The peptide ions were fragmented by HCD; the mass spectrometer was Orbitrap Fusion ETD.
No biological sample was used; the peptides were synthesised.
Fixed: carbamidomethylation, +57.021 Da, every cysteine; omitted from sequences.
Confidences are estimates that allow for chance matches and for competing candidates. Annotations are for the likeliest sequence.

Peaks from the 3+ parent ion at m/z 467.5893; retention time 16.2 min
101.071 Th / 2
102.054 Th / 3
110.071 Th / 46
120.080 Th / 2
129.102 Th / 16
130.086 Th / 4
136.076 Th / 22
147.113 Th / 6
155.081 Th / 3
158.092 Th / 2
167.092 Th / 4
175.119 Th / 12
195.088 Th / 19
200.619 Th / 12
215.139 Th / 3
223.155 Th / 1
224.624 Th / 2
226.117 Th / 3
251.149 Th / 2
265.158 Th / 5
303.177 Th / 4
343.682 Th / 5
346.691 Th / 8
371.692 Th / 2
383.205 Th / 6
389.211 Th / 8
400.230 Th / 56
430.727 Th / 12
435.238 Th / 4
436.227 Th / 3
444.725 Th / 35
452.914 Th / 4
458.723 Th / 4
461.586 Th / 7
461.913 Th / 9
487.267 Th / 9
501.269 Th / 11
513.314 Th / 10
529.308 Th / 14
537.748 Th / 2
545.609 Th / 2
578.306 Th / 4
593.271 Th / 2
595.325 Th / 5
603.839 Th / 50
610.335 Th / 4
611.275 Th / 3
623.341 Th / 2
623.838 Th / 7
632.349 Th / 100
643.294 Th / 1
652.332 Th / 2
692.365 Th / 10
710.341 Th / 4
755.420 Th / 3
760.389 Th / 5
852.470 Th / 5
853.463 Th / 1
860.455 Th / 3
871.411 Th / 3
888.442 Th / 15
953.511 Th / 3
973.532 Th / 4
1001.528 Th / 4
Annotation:
175.119: y_1
303.177: y_3
400.230: y_4
200.619: y_4^2
513.314: y_5
755.420: y_8
852.470: y_9
953.511: y_10
603.839: y_12^2
632.349: y_13^2
195.088: b_2
224.624: b_4^2
760.389: b_8
888.442: b_9
444.725: b_9^2
1001.528: b_10
501.269: b_10^2
578.306: b_12^2
158.092: y_1-NH3
383.205: y_4-NH3
595.325: y_12-NH3^2
623.341: y_13-H2O^2
623.838: y_13-NH3^2
371.692: b_8-H2O^2
871.411: b_9-NH3
167.092: a_2
860.455: a_9
973.532: a_10
461.586: prec-H2O^3
461.913: prec-NH3^3
155.081: int(GP)
226.117: int(PGA)
101.071: Q immonium
110.071: H immonium
853.463: y_9+i
Peptide call: HGPRTPGGQLPGAR
Posterior probability: 99%
Elemental formula: C59H97N23O17 | Precursor mass error: +2.0 ppm | Intensity explained: 74% | Bond coverage: 11 of 13 | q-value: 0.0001 | Measured neutral mass: 1399.746 Da